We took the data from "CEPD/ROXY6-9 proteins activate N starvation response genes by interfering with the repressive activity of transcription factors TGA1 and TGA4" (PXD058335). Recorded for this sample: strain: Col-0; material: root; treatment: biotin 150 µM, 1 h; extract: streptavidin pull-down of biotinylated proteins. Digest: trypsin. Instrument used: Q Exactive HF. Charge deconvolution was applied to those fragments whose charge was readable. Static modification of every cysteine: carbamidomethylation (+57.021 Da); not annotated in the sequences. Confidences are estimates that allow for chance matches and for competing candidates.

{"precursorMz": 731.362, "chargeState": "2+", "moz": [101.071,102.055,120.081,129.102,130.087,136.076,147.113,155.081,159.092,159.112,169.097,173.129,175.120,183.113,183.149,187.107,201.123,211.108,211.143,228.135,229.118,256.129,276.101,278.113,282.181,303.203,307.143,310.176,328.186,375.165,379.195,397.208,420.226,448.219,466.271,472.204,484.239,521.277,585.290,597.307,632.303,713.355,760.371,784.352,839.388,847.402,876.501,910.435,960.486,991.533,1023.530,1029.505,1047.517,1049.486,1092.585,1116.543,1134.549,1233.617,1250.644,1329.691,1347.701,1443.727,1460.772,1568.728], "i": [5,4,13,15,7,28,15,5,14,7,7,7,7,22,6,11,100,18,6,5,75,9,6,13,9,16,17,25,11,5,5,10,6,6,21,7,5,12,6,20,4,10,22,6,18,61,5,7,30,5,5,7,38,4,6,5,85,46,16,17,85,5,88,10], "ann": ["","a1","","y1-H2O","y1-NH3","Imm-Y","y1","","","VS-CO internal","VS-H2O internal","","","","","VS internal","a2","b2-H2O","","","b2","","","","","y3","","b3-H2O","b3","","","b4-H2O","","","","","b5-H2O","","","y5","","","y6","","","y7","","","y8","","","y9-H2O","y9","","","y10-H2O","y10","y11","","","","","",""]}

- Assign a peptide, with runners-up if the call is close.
  EVVSSLSYMYGVK, probability 99%